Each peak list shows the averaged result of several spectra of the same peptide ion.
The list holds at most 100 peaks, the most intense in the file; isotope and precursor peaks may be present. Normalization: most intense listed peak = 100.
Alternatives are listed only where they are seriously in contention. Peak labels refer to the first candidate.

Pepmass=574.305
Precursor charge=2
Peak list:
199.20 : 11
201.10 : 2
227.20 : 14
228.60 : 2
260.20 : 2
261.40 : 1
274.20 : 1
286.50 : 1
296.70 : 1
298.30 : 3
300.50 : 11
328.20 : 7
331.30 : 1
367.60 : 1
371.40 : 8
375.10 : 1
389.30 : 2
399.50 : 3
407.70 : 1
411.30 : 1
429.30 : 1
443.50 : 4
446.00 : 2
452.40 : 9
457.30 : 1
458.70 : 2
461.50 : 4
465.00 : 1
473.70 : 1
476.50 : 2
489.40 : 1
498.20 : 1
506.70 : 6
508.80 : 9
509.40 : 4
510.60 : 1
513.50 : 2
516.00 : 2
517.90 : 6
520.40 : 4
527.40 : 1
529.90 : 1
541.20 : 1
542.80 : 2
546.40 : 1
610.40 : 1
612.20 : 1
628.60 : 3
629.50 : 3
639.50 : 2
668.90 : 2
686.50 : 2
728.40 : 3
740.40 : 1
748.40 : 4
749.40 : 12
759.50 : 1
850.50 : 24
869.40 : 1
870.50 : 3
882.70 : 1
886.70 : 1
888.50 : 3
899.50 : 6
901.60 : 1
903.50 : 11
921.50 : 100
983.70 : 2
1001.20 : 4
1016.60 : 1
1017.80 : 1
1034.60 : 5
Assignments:
m/z 199.20: a2+
m/z 227.20: b2+
m/z 260.20: y2+
m/z 298.30: b3+
m/z 452.40: y8-H2O++
m/z 461.50: y8++
m/z 508.80: y9-H2O++
m/z 517.90: y9++
m/z 520.40: y4+
m/z 749.40: y6+
m/z 850.50: y7+
m/z 870.50: b8-H2O+
m/z 888.50: b8+
m/z 903.50: y8-H2O+
m/z 921.50: y8+
m/z 1034.60: y9+
Proposed peptide: ILATNDMEIK
P(correct): 99%
Mods: none
Formula: C49H86N12O17S
Residues the ladder does not order: N5-D6, M7-E8, I9-K10

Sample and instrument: Sample: Schizosaccharomyces pombe. The technique used to fragment the peptides was CID. The fragment scans are low resolution (about ±0.5 m/z).